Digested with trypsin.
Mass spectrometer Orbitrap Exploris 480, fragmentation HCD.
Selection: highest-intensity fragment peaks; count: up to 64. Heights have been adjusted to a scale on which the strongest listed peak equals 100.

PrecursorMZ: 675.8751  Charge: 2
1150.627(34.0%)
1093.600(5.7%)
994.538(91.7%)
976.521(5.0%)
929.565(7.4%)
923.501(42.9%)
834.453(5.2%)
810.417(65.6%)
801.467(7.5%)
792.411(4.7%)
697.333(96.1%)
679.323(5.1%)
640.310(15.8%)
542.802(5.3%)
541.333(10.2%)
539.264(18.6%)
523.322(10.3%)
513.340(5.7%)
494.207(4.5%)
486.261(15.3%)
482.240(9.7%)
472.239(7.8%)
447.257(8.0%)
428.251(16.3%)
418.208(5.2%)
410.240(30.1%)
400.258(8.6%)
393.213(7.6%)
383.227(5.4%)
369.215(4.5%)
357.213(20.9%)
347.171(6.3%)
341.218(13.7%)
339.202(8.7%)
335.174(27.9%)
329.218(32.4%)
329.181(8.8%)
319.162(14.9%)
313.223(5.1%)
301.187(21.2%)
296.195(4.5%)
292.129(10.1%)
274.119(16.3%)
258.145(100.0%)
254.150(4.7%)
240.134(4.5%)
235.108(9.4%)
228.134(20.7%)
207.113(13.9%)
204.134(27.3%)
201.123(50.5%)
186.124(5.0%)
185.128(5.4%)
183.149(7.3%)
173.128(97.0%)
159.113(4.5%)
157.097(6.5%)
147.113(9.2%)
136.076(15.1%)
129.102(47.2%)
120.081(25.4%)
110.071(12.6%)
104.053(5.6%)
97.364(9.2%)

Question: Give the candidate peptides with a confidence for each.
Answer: {"SLGVALIGTGFMGK": 0.99}

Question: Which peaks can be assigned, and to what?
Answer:
M immonium	104.053
F immonium	120.081
y1-H2O	129.102
y1	147.113
int GV	157.097
a2	173.128
int AL	185.128
y2-H2O	186.124
b2	201.123
y2	204.134
int GVA	228.134
b3-H2O	240.134
b3	258.145
int IGTG	329.181
a4	329.218
y3	335.174
b4-H2O	339.202
int LGVA	341.218
b4	357.213
a5	400.258
b5-H2O	410.240
b5	428.251
y4	482.240
a6	513.340
b6-H2O	523.322
y5	539.264
b6	541.333
y6	640.310
y7-H2O	679.323
y7	697.333
y8-H2O	792.411
y8	810.417
y9	923.501
y10-H2O	976.521
y10	994.538
y11	1093.600
y12	1150.627

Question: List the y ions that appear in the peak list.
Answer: y1, y2, y3, y4, y5, y6, y7, y8, y9, y10, y11 and y12.

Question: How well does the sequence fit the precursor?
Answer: Theoretical m/z = 675.8761, thus error = -1.5 ppm.

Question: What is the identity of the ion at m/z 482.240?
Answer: The signal at m/z 482.240 is annotated y4: the last 4 residues (FMGK), charge 1+.

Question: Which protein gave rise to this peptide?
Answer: Oxidoreductase domain protein (Pden_1680, A1B2N3), residues 7 to 20.